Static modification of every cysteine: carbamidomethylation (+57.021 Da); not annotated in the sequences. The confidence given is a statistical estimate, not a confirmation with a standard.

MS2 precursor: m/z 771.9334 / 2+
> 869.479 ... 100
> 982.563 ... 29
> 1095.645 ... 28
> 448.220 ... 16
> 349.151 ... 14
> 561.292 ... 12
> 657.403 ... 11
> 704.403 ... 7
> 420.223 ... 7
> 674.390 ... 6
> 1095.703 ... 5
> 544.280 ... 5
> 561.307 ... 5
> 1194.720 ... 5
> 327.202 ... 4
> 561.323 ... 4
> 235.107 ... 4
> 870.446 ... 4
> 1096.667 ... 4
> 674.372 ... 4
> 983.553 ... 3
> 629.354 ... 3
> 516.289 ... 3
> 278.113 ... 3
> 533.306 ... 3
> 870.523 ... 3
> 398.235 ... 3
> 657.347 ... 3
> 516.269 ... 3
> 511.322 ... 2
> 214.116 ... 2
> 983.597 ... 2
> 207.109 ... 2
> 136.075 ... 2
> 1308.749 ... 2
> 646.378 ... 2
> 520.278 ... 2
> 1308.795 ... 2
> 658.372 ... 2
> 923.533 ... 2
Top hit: AYNVLIPDQGIALR, probability 0.90
Mods: none
Molecular formula: C70H115N19O20
Theoretical neutral mass: 1541.8566 Da
Mass error: -2.8 ppm
Intensity explained: 77%
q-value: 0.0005
Residues whose order the peaks leave open: A1-Y2, P7-D8, Q9-R14
Matched peaks:
mz,ion
869.479,y8
982.563,y9
1095.645,y10
448.220,b4
349.151,b3
657.403,y6
420.223,a4
674.390,b6
544.280,b5-NH3
561.307,b5
1194.720,y11
327.202,internal-NVL
235.107,b2
278.113,internal-YN
533.306,a5
207.109,a2
136.075,immonium Y
1308.749,y12
646.378,y12-NH3^2

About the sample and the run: The proteins were cleaved with trypsin. Run on TripleTOF 5600.